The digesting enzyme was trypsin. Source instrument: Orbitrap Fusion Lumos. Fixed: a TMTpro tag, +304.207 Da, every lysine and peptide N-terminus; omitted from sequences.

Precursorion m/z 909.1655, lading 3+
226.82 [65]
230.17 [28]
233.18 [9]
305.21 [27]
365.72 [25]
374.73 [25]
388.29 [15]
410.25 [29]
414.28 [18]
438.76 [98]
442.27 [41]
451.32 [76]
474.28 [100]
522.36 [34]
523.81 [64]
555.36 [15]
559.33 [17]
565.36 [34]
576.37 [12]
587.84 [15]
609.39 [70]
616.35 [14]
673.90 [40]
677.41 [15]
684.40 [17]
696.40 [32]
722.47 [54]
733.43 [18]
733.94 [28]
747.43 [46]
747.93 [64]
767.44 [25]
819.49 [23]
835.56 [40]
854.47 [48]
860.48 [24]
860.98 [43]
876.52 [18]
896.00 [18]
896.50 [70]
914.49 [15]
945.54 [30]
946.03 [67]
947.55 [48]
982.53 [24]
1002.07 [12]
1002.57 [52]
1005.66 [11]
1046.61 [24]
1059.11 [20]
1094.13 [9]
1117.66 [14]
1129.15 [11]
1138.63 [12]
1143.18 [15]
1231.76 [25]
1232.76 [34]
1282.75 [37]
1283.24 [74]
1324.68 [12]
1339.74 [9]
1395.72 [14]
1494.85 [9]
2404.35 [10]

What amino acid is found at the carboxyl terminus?
Lysine, i.e. K.

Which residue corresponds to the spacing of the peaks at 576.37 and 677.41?
Spacing 101.04 -> threonine (T), residue mass 101.05.

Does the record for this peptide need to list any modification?
Yes, as follows: deamidation on Q16.

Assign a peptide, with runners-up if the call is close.
SLATAAGAVAGGVAGQ[Deamidated]GVQSAMNK
ID confidence: good, 95%

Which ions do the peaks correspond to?
451.32 -> y1, 565.36 -> y2, 696.40 -> y3, 767.44 -> y4, 854.47 -> y5, 982.53 -> y6, 1138.63 -> y8, 1324.68 -> y10, 1395.72 -> y11, 576.37 -> b3, 677.41 -> b4, 819.49 -> b6, 876.52 -> b7, 947.55 -> b8, 1046.61 -> b9, 1117.66 -> b10, 305.21 -> intact tag

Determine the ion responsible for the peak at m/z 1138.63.
The peak at m/z 1138.63 comes from y8, that is, the last 8 residues (GVQSAMNK), charge 1+.

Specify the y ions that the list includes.
y1, y2, y3, y4, y5, y6, y8, y10 and y11.

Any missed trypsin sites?
None present.

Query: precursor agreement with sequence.
The m/z calculates to 909.1648, so the error is +0.8 ppm.